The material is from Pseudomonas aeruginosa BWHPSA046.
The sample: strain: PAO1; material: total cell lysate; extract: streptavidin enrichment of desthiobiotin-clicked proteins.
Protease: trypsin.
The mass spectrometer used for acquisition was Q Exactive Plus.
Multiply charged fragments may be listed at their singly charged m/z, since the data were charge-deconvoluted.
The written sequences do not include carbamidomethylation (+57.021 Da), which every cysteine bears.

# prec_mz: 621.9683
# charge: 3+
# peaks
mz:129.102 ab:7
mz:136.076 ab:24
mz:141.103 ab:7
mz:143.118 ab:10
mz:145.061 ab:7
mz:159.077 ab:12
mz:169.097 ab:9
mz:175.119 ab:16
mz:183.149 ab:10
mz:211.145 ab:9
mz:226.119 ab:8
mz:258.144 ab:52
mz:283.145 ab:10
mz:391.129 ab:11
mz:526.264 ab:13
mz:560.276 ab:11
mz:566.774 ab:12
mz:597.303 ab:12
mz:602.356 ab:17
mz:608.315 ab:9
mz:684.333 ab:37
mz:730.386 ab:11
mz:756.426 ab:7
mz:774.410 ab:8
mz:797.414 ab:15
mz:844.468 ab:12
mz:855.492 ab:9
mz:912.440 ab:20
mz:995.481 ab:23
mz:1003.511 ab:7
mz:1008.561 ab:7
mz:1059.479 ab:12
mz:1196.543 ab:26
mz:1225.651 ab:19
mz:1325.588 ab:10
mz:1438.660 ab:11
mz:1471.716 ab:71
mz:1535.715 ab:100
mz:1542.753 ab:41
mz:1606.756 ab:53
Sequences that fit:
1. SGIAPIEHM[+15.9949]DLSAYSTR - confident
Elemental formula: C79H126N22O28S
Calculated mass: 1862.8833 Da
Precursor mass error: -0.1 ppm
Share of listed intensity explained: 77%
Bonds covered: 13 of 16
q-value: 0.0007
Precursor neutral mass: 1862.883 Da
Order not fixed by the main ion series: S1-G2, Y14-T16
Identified fragments: 1535.715 (y13), 1471.716 (y13-CH4SO), 1606.756 (y14), 258.144 (b3), 1542.753 (y14-CH4SO), 684.333 (y6), 1196.543 (y10), 136.076 (imm(Y)), 995.481 (y9-CH4SO), 912.440 (y8), 175.119 (y1), 797.414 (y7), 526.264 (y4), 1059.479 (y9), 159.077 (int. SA), 597.303 (y5), 1438.660 (y12), 1325.588 (y11), 183.149 (int. PI-CO), 211.145 (int. PI), 169.097 (int. AP), 145.061 (b2), 141.103 (int. AP-CO)